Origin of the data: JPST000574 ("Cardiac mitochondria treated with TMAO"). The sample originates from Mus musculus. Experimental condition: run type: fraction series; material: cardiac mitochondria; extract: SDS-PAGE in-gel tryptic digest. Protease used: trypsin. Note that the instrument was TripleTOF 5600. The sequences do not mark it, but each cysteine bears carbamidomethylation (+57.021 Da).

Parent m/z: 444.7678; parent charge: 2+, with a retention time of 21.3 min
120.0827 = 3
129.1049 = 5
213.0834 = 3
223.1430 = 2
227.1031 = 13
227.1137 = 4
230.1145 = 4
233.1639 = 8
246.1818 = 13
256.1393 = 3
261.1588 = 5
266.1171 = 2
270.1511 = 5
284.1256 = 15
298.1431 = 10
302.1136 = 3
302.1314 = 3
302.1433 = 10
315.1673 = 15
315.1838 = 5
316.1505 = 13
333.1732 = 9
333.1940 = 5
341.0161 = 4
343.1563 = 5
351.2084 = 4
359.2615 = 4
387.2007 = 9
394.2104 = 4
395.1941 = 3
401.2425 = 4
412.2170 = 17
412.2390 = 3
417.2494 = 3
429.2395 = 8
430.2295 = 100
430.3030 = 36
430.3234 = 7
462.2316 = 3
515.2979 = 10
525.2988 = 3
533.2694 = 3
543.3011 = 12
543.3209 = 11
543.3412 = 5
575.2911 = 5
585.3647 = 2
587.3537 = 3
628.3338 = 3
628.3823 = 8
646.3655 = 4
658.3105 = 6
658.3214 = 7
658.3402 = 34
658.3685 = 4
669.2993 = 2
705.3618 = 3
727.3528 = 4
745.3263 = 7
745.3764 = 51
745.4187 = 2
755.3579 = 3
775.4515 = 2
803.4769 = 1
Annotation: y(3) +PDR 387.2007, y(4) +K 515.2979, y(5) +I 628.3823, y(6) +F 775.4515, b(2) +IF 261.1588, a(2) 233.1639, imm F 120.0827
Best candidate: IFIKPDR - strong
Molecular formula: C42H69N11O10 | Theoretical neutral mass: 887.5229 Da | Precursor mass error: -2.1 ppm | Source protein: Large ribosomal subunit protein uL11m (Mrpl11, Q9CQF0) | Precursor neutral mass: 887.521 Da | Residues whose order the peaks leave open: P5-R7